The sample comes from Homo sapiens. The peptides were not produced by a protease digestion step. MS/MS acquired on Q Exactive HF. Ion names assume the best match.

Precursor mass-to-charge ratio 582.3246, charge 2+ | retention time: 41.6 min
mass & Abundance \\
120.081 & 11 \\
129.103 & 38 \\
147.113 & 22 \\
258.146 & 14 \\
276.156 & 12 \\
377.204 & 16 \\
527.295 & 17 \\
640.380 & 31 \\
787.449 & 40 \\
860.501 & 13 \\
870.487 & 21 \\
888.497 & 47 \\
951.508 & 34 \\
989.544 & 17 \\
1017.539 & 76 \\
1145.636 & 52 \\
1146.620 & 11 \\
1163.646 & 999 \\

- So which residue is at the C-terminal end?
  Lysine [K].

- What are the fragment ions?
  m/z 147.113: y1
m/z 276.156: y2
m/z 377.204: y3
m/z 527.295: b4
m/z 640.380: b5
m/z 787.449: b6
m/z 888.497: b7
m/z 1017.539: b8
m/z 129.103: y1-H2O
m/z 258.146: y2-H2O
m/z 870.487: b7-H2O
m/z 860.501: a7
m/z 989.544: a8
m/z 1163.646: prec
m/z 120.081: immonium F

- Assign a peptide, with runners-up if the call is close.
  RLQEIFTEK
How sure: firm, 99%